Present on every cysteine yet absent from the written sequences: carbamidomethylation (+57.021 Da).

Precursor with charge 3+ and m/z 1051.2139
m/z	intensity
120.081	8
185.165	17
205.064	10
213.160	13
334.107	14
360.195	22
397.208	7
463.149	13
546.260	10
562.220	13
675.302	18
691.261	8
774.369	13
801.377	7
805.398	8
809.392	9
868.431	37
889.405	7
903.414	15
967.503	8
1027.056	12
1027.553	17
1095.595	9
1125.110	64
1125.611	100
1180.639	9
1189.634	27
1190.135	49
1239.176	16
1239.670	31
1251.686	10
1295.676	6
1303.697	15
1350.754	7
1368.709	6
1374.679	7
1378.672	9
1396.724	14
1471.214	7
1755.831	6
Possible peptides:
#1 VIM[Oxidation]GEEVEPVGLMTGSGVVGVKVPQFSFSR, 0.90
Elemental formula: C140H227N35O43S2
Precursor mass error: +3.3 ppm
Bond coverage: 12 of 29
Order not shown by the fragments: V1-I2, G4-E5, P9-V10, G11-V18, G20-V21, P24-R30
Assigned peaks: y7 (868.431) | y8 (967.503) | y9 (1095.595) | y11 (1251.686) | y12 (1350.754) | y20^2 (1027.056) | y22^2 (1125.110) | y23^2 (1189.634) | y24^2 (1239.176) | y25^2 (1303.697) | y27^2 (1396.724) | b2 (213.160) | b3 (360.195) | b5 (546.260) | b6 (675.302) | b7 (774.369) | b8 (903.414) | a2 (185.165) | int. M[Oxidation]G (205.064) | int. M[Oxidation]GE (334.107) | int. M[Oxidation]GEE (463.149) | imm(F) (120.081) | y20^2 iso1 (1027.553) | y22^2 iso1 (1125.611) | y23^2 iso1 (1190.135) | y24^2 iso1 (1239.670)

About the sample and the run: The sample analysed here came from Homo sapiens. The sample: extract: whole proteome; method: triplex SILAC (light/medium/heavy), basic reversed-phase fractionation, Q Exactive; silac mix: light DMSO, medium lenalidomide 1 uM, heavy lenalidomide 10 uM; fraction: 04. The protease here was trypsin. Fragmentation was done with HCD.